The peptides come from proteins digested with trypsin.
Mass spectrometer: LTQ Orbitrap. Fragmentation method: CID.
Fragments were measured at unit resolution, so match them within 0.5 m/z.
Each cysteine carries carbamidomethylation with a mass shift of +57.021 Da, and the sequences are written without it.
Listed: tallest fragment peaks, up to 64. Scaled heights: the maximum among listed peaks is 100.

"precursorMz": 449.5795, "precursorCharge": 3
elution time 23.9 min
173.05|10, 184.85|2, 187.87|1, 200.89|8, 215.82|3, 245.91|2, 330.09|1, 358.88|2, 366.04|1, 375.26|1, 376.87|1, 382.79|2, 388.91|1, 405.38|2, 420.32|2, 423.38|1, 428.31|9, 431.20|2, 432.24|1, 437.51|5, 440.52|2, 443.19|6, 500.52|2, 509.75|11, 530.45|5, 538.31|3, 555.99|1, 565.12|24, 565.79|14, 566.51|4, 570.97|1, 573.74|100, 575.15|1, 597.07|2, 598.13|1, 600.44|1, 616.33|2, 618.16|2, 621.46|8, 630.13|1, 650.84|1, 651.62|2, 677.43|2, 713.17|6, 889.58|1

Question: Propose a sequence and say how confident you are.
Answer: SLQELVESDKAK
Conf.: confident, 99%

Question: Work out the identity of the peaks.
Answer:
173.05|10 a2, 184.85|2 unassigned, 187.87|1 unassigned, 200.89|8 unassigned, 215.82|3 unassigned, 245.91|2 unassigned, 330.09|1 unassigned, 358.88|2 unassigned, 366.04|1 unassigned, 375.26|1 unassigned, 376.87|1 unassigned, 382.79|2 unassigned, 388.91|1 unassigned, 405.38|2 unassigned, 420.32|2 unassigned, 423.38|1 unassigned, 428.31|9 unassigned, 431.20|2 unassigned, 432.24|1 unassigned, 437.51|5 unassigned, 440.52|2 unassigned, 443.19|6 y4-18, 500.52|2 unassigned, 509.75|11 y9^2+, 530.45|5 unassigned, 538.31|3 unassigned, 555.99|1 unassigned, 565.12|24 unassigned, 565.79|14 b10^2+, 566.51|4 unassigned, 570.97|1 unassigned, 573.74|100 y10^2+, 575.15|1 unassigned, 597.07|2 unassigned, 598.13|1 unassigned, 600.44|1 unassigned, 616.33|2 unassigned, 618.16|2 unassigned, 621.46|8 y11-18^2+, 630.13|1 unassigned, 650.84|1 unassigned, 651.62|2 unassigned, 677.43|2 y6, 713.17|6 unassigned, 889.58|1 unassigned

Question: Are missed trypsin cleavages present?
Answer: 1, C-terminal to K10.